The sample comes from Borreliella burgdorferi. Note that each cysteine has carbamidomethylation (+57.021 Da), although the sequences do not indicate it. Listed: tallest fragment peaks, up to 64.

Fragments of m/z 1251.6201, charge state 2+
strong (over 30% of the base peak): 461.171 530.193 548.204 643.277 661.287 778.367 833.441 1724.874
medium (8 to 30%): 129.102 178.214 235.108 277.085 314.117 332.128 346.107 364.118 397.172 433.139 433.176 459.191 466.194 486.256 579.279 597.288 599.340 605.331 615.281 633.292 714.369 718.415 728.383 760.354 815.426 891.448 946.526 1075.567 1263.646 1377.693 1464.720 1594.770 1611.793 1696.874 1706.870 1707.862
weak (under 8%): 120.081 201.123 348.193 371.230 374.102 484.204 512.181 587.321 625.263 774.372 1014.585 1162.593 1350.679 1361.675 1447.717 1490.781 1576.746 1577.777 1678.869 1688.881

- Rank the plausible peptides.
  1. SFIKELDIESTSNFLPSM[+15.9949]ESIV	very high, 99%

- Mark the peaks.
  Imm-F 120.081 | internal SI 201.123 | b2 235.108 | internal M[+15.9949]E 277.085 | internal PSM[+15.9949]-H2O 314.117 | internal PSM[+15.9949] 332.128 | internal SM[+15.9949]E-H2O 346.107 | b3 348.193 | internal SM[+15.9949]E 364.118 | internal IKE 371.230 | internal PSM[+15.9949]E 461.171 | internal KELD 486.256 | internal PSM[+15.9949]ES 548.204 | b5-H2O 587.321 | b5 605.331 | internal PSM[+15.9949]ESI 661.287 | y7-CH4SO 714.369 | b6 718.415 | y7-H2O 760.354 | y7 778.367 | b7-H2O 815.426 | b7 833.441 | y8 891.448 | b8 946.526 | b9 1075.567 | b10 1162.593 | b11 1263.646 | b12 1350.679 | b13 1464.720 | b14-NH3 1594.770 | b14 1611.793 | a15 1696.874 | b15-H2O 1706.870 | b15-NH3 1707.862 | b15 1724.874

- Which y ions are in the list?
  y7 and y8.

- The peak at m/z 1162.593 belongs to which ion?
  The ion observed at m/z 1162.593 is b10. It represents the first 10 residues (SFIKELDIES), charge 1+.

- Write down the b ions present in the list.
  b2, b3, b5, b6, b7, b8, b9, b10, b11, b12, b13, b14 and b15.